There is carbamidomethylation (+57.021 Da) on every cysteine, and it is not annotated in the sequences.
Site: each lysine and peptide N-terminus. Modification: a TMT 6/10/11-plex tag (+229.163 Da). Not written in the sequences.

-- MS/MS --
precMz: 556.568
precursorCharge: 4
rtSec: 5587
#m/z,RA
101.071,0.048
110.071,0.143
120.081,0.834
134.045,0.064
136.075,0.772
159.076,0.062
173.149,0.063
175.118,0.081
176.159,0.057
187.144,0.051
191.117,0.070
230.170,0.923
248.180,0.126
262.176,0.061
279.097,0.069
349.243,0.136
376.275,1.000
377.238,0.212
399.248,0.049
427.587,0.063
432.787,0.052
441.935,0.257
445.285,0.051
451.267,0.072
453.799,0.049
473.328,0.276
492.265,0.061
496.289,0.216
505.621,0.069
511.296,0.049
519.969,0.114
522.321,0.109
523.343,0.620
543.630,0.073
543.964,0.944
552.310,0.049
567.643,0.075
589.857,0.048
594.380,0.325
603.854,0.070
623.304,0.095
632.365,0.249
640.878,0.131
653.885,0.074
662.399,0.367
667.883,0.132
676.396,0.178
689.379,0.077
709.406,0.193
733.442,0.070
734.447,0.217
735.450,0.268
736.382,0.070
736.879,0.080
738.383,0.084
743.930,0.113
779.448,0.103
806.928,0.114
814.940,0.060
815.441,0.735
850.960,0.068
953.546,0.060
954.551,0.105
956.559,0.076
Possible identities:
* YKRPGYGAYDAFK - 0.99
Modifications: only the fixed ones
Chemical formula: C97[13C]12H162N21[15N]3O25
Cleavages seen: 7 of 12
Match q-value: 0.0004
Protein's organism: Mus musculus
Neutral mass: 2222.243 Da
Order not shown by the fragments: Y1-R3, P4-G7
Fragment matches: 120.081: immonium F | 136.075: immonium Y | 230.170: whole tag | 262.176: y2(2+) | 279.097: int YD | 376.275: y1 | 427.587: b7(3+) | 445.285: b3-NH3(2+) | 451.267: b8(3+) | 453.799: b3(2+) | 505.621: b9(3+) | 522.321: b5-NH3(2+) | 523.343: y2 | 543.964: b10(3+) | 552.310: precursor-NH3(4+) | 567.643: b11(3+) | 594.380: y3 | 603.854: b6-NH3(2+) | 632.365: b7-NH3(2+) | 640.878: b7(2+) | 667.883: b8-NH3(2+) | 676.396: b8(2+) | 709.406: y4 | 806.928: b10-NH3(2+) | 815.441: b10(2+) | 850.960: b11(2+)

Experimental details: The biological material was derived from Mus musculus. Primary mouse lung fibroblasts were adapted for two weeks to different temperatures and medium osmolarities to study proteome and phosphoproteome adaptation to changes in water potential. Ten samples (five conditions in duplicate) were TMT-labelled, pooled and fractionated. Experimental condition: material: primary lung fibroblasts; tmt channels: control, hypoosmotic, hyperosmotic, low temperature, high temperature (duplicates) mixed in one run. Protease for the digest: trypsin. The measurements used Q Exactive as the mass spectrometer and HCD for fragmentation.